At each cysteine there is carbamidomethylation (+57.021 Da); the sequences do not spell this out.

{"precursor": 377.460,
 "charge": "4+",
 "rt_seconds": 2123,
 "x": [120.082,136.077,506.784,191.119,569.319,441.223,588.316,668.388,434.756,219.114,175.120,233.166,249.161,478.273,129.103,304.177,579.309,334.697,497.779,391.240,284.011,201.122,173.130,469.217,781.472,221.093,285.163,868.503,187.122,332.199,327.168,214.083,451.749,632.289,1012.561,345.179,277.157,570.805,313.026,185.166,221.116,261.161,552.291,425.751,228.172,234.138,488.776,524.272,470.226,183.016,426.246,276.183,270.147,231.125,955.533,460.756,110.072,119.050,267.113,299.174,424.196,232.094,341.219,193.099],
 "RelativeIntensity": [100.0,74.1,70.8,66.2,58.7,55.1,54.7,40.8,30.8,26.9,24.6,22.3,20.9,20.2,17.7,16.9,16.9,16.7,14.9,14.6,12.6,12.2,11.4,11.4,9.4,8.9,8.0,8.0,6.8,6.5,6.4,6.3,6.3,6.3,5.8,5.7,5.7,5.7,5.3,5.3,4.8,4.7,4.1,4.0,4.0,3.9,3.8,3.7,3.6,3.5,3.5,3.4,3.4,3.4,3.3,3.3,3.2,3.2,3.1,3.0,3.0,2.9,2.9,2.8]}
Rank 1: AFIYGSSLVKHER
Est. probability: 99%
Chemical formula: C69H107N19O19; Intensity explained: 81%; Bonds covered: 10 of 12; Precursor neutral mass: 1505.811 Da; Residues the ladder does not order: A1-F2, H11-E12
Annotated peaks: 120.082 imm(F), 136.077 imm(Y), 506.784 y9 2+, 191.119 a2, 569.319 y4, 441.223 y3, 588.316 y10 2+, 668.388 y5, 434.756 y7 2+, 219.114 b2, 175.120 y1, 249.161 int IY-CO, 478.273 y8 2+, 579.309 y10-H2O 2+, 334.697 y5 2+, 497.779 y9-H2O 2+, 391.240 y6 2+, 781.472 y6, 221.093 int YG, 285.163 y4 2+, 868.503 y7, 332.199 b3, 214.083 int GSS-H2O, 1012.561 y9, 345.179 int GSSL, 277.157 int IY, 221.116 y3 2+, 261.161 y6 3+, 425.751 y7-H2O 2+, 228.172 int VK, 426.246 y7-NH3 2+, 955.533 y8, 110.072 imm(H), 267.113 int HE, 424.196 y3-NH3, 232.094 int GSS, 193.099 int YG-CO

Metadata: The sample derives from Homo sapiens. Enzyme used for proteolysis: trypsin. Fragmentation mode: HCD.